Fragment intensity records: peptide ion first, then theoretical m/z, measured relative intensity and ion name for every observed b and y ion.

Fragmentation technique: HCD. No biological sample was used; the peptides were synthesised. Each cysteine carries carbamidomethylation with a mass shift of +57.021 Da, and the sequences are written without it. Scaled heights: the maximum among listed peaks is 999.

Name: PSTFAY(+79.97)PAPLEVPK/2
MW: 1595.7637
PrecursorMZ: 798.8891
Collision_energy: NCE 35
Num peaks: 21
147.113 180 y1+
185.092 160 b2+
244.166 999 y2+
286.140 190 b3+
343.234 140 y3+
425.755 30 y8++
433.208 100 b4+
472.277 80 y4+
504.245 90 b5+
585.361 10 y5+
682.413 350 y6+
747.275 250 b6+
753.451 40 y7+
844.328 20 b7+
850.503 490 y8+
915.365 250 b8+
1093.533 120 y9+
1125.502 30 b10+
1164.570 110 y10+
1254.544 30 b11+
1311.638 40 y11+

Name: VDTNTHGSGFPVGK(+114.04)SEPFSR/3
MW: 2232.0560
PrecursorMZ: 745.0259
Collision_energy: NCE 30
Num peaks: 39
175.119 60 y1+
215.103 70 b2+
253.640 30 y4++
262.151 50 y2+
316.150 20 b3+
409.219 40 y3+
482.746 120 y7++
506.272 709 y4+
508.725 80 b10++
511.257 230 y8++
531.241 30 b5+
557.252 170 b11++
560.791 20 y9++
606.786 20 b12++
609.317 669 y10++
635.315 210 y5+
668.300 80 b6+
682.852 30 y11++
722.347 999 y6+
725.321 50 b7+
756.365 30 b14++
783.389 50 y14++
799.882 30 b15++
812.353 50 b8+
851.918 110 y15++
869.375 170 b9+
902.442 40 y16++
959.464 40 y17++
964.485 180 y7+
986.463 20 b18++
1009.988 70 y18++
1016.443 919 b10+
1021.506 989 y8+
1067.501 70 y19++
1113.496 40 b11+
1120.575 190 y9+
1212.564 220 b12+
1217.627 160 y10+
1269.586 50 b13+

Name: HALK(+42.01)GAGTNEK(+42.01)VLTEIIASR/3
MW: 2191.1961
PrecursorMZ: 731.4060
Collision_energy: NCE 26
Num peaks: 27
175.119 80 y1+
262.151 160 y2+
333.188 300 y3+
395.227 30 y7++
446.272 270 y4+
451.769 40 y8++
492.293 160 b4+
511.257 180 b10++
559.356 270 y5+
596.309 440 b11++
620.352 170 b6+
645.844 310 b12++
677.373 30 b7+
688.399 360 y6+
702.386 50 b13++
778.421 120 b8+
789.446 829 y7+
817.431 50 b15++
892.464 110 b9+
902.531 999 y8+
930.515 40 b17++
1001.599 539 y9+
1009.549 40 b19++
1021.506 280 b10+
1171.704 120 y10+
1191.612 230 b11+
1290.680 150 b12+